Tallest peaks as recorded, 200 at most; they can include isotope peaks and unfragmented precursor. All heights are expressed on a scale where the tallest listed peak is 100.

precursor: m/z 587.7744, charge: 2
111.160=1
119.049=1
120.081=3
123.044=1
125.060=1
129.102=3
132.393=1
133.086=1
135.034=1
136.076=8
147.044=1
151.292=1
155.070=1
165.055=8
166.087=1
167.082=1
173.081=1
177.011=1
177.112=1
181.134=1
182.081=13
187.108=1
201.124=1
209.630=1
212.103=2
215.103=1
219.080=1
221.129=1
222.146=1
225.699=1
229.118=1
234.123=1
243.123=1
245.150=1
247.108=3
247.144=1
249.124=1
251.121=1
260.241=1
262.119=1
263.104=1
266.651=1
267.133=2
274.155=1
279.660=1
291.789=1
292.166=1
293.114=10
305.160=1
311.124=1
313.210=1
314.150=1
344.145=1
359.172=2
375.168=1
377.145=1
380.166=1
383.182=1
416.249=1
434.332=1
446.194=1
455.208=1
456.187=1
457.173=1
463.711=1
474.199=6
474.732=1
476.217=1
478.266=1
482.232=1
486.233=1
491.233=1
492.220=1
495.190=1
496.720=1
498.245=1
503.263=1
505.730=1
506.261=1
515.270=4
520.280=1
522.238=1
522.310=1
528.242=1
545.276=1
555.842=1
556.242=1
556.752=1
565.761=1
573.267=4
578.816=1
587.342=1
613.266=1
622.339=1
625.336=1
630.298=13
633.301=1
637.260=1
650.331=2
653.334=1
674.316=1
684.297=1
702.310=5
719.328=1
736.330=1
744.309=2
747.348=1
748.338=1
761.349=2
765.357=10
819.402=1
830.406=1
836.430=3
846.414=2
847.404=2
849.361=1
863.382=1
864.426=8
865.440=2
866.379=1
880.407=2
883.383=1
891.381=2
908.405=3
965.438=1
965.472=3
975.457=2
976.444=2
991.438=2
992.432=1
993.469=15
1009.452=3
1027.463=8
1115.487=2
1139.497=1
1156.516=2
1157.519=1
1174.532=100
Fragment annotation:
182.081  y1 +Y
311.124  y2 +E
883.383  y7
292.166  b2 +KY
503.263  b4 +PN
650.331  b5 +F
765.357  b6 +D
383.182  b6(2+)
864.426  b7 +V
993.469  b8 +E
293.114  y2-H2O
274.155  b2-H2O
486.233  b4-NH3
633.301  b5-NH3
747.348  b6-H2O
748.338  b6-NH3
846.414  b7-H2O
847.404  b7-NH3
975.457  b8-H2O
976.444  b8-NH3
622.339  a5
836.430  a7
965.472  a8
344.145  int(DVE)
359.172  int(PNF)
375.168  int(YPN)
377.145  int(NFD)
474.199  int(PNFD)
476.217  int(NFDV)
522.238  int(YPNF)
573.267  int(PNFDV)
702.310  int(PNFDVE)
120.081  imm F
136.076  imm Y
Hits: {"KYPNFDVEY": "99%"}
PTMs: none | Calculated mass: 1173.5342 Da | Matched intensity: 35% | Source protein: Protein virilizer homolog (VIRMA, Q69YN4) | Position in protein: 317-325 | Neutral mass: 1173.534 Da | Residues the ladder does not order: K1-Y2, P3-N4
Further peaks fit a co-eluting peptide: RRSDDMFTF, 2+, precursor 587.77. Ions: y1 166.087, y2 267.133, b2 313.210, b4 515.270, b5 630.298, b7 908.405, b8 1009.452

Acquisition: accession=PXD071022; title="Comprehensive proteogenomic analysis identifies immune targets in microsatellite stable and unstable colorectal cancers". This one is from Homo sapiens. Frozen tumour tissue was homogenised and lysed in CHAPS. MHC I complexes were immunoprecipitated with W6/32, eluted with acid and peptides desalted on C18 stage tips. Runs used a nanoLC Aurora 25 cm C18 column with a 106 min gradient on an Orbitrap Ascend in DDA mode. Recorded for this sample: material: primary tumor tissue (colon); clinical group: colorectal adenocarcinoma; extract: HLA class I peptides (W6/32 immunoprecipitation). Protease treatment was omitted before the peptides were measured. MS/MS acquired on Orbitrap Ascend.